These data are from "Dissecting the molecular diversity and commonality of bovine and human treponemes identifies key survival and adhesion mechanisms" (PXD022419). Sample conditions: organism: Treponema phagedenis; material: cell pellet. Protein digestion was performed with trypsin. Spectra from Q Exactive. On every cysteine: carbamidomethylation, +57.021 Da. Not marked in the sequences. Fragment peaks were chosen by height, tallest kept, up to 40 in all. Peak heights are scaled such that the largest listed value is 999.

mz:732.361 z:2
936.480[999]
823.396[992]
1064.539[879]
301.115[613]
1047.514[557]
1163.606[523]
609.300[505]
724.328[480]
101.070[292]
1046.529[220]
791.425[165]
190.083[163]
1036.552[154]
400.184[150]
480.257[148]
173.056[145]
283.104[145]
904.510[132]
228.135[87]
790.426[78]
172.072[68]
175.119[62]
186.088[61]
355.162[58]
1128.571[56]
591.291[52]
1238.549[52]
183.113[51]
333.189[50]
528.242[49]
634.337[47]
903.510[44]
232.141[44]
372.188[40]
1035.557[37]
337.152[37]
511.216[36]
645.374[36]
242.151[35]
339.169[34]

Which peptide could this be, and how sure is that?
DGQVQIVDEFTGR
Probability correct: 0.99
Could also be: -

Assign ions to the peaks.
936.480 [y8+], 823.396 [y7+], 1064.539 [y9+], 301.115 [b3+], 1047.514 [y9-NH3+], 1163.606 [y10+], 609.300 [y5+], 724.328 [y6+], 101.070 [imm(Q)], 1046.529 [y9-H2O+], 400.184 [b4+], 480.257 [y4+], 173.056 [b2+], 283.104 [b3-H2O+], 228.135 [internal-QV], 175.119 [y1+], 186.088 [internal-GQ], 591.291 [y5-H2O+], 333.189 [y3+], 528.242 [b5+], 232.141 [y2+], 372.188 [a4+], 511.216 [b5-NH3+]
Probable co-eluting peptide: LGANAMLGVSMAVAR, charge 2, m/z 730.89; its peaks: 242.151 [b3+], 634.337 [y6+], 790.426 [y8+], 903.510 [y9+]